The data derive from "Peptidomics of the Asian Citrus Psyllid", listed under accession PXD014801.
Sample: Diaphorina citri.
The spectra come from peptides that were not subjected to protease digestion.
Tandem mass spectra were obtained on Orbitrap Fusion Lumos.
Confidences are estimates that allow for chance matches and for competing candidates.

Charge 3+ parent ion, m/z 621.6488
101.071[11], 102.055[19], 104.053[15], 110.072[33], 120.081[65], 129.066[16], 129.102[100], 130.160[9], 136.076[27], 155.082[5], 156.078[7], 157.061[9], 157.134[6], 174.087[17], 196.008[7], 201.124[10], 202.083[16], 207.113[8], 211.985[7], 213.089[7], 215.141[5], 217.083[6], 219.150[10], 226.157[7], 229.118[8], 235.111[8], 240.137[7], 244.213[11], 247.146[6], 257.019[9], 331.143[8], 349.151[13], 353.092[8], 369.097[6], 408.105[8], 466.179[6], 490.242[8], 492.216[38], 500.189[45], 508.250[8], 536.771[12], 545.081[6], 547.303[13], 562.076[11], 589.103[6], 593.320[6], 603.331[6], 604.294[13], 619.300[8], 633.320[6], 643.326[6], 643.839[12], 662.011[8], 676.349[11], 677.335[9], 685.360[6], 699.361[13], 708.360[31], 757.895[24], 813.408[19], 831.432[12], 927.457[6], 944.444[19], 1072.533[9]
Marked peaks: {"imm. F": 120.081, "imm. H": 110.072, "y11++": 708.360, "y12++": 757.895, "y7": 944.444, "imm. E": 102.055, "y6": 813.408, "a2": 174.087, "b2": 202.083, "imm. M": 104.053, "y4": 547.303, "b3": 349.151, "y11-H2O++": 699.361, "y13++": 831.432, "y10++": 643.839, "y8++": 536.771, "imm. Q": 101.071, "y5": 676.349, "y8": 1072.533, "b3-H2O": 331.143, "y9++": 593.320}
Sequences that fit:
1. NSFVETIKMHEQRIM, 99%
PTMs: none | Monoisotopic mass: 1861.9179 Da | Precursor mass error: +3.6 ppm | Taxon: Diaphorina citri | Precursor neutral mass: 1861.925 Da